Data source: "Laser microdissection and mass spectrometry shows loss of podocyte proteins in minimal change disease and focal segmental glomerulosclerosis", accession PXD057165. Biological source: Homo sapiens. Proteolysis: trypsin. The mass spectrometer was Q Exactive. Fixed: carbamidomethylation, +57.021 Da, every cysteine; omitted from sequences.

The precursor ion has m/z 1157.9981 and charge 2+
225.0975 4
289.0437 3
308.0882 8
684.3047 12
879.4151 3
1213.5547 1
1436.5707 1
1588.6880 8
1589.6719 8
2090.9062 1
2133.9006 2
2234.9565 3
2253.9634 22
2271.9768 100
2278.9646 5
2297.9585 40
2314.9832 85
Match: HSSGGGSR[Deamidated]GGSSSGGGYGSGGGGSSSVK
Estimated confidence: long shot
Fragment ions: y11 879.42, y15 1213.55, y20 1588.69, y26 2090.91, b2 225.10, b17 1436.57, precursor 2314.98